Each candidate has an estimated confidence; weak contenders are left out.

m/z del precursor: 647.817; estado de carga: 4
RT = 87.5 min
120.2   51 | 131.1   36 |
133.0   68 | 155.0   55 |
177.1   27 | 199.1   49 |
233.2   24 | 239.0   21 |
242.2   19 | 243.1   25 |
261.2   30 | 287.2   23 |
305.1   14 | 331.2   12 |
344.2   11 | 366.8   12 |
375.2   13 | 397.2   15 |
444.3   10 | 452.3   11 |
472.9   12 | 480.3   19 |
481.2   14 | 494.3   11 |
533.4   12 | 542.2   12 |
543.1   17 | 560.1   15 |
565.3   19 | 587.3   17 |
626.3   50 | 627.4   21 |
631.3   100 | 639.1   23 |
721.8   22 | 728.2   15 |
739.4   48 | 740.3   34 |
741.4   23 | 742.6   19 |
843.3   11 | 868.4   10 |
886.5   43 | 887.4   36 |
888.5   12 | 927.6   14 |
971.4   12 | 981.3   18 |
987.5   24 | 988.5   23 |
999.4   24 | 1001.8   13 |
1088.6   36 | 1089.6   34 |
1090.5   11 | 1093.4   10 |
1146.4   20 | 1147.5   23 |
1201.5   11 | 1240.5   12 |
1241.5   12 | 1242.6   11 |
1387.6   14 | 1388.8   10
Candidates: {"LQEGYDHSYFFITTFINDHIK": "very high, 99%"}
Theoretical neutral mass: 2587.2383 Da | Matched intensity: 34% | Cleavages seen: 13 of 20 | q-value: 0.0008 | Measured neutral mass: 2587.239 Da | Residues whose order the peaks leave open: L1-Q2, E3-Y5, D6-H7, S8-Y9, N17-D18, I20-K21
Fragment assignments: F immonium (120.2), y2(2+) (131.1), y3(2+) (199.1), b2 (242.2), y3 (397.2), y4-H2O or y8(2+) (494.3), y5 (626.3), y5 iso1 (627.4), y6 (739.4), b7 (843.3), y7 (886.5), y8 (987.5), y16(2+) (999.4), y9 (1088.6), b9 (1093.4), y10 (1201.5), b10 (1240.5), b11 (1387.6), b11 iso1 (1388.8)

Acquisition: Source organism: Xenopus laevis. The sample: material: egg extract; extract: biotinylated H3.3 N-terminal tail peptide pull-down, streptavidin beads. Proteins were subjected to digestion with trypsin. Which instrument and fragmentation? Orbitrap Fusion and HCD. Expect fragment mass errors of up to 0.5 m/z.